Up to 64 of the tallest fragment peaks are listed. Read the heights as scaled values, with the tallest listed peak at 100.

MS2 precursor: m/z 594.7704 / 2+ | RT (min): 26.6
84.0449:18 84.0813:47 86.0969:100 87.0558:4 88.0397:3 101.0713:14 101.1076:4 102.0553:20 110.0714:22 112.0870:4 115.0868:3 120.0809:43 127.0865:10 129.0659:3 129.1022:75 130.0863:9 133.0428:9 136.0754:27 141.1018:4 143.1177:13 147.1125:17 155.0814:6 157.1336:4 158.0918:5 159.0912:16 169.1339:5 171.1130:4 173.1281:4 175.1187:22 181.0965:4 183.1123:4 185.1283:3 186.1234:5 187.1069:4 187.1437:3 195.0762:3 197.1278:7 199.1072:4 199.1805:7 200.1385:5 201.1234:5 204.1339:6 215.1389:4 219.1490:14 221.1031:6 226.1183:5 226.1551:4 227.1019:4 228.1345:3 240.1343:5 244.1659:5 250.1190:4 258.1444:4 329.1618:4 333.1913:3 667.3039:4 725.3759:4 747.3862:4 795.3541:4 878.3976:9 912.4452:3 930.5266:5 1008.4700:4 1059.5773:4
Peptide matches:
#1 FVM[Oxidation]QEEFSR (90%)
Modifications: oxidation on M3 | Elemental formula: C52H77N13O17S | Theoretical neutral mass: 1187.5281 Da | Intensity explained: 23% | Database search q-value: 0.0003 | Protein: Protein disulfide-isomerase A3 (PDIA3, P30101) | Taxon: Homo sapiens | Order not shown by the fragments: F1-M3, E5-S8
Explained peaks: 175.1187 -> y1 | 667.3039 -> y5 | 795.3541 -> y6 | 158.0918 -> y1-NH3 | 878.3976 -> y7-CH4SO | 219.1490 -> a2 | 84.0449 -> immonium E-H2O | 101.0713 -> immonium Q | 102.0553 -> immonium E | 112.0870 -> immonium R-NH3 | 120.0809 -> immonium F

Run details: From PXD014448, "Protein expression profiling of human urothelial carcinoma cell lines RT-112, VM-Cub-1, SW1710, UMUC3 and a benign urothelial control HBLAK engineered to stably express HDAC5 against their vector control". Origin (species): Homo sapiens. The study examines how stable lentiviral overexpression of HDAC5 changes the proteome of four urothelial carcinoma cell lines (RT112, VM-Cub-1, SW1710, UM-UC-3), each compared with its vector-only control. A benign immortalized urothelial cell line (HBLAK) with vector only was included as a non-cancerous reference. The sample: strain: HBLAK; material: cultured cells; genotype: empty vector control; health: benign urothelial; medium: CnT-Prime epithelial culture medium. Protein cleavage by trypsin. Mass spectrometer: Q Exactive. Fragmentation method: HCD.